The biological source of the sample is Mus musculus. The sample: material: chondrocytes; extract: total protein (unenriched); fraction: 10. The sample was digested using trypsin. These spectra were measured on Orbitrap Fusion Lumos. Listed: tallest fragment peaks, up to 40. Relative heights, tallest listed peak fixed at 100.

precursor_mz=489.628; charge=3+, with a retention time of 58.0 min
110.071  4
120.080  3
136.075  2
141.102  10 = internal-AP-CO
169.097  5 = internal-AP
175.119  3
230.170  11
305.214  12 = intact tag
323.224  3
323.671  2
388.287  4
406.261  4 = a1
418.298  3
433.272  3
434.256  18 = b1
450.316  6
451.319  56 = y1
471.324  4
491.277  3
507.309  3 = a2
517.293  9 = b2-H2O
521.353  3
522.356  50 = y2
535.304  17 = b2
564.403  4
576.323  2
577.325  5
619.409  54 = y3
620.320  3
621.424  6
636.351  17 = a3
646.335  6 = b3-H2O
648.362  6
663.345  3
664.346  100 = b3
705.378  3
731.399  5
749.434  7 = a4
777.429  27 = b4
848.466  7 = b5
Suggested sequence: (+304.21)-ETELAPAK(+304.21) 99%
Chemical formula: C53[13C]14H113N11[15N]4O20; Calculated monoisotopic mass: 1465.8637 Da; Share of listed intensity explained: 81%; From protein: Microtubule-associated protein 4 (Map4, P27546); Residues: 370-377; Species: Mus musculus; Observed mass: 1465.862 Da; Residues the ladder does not order: none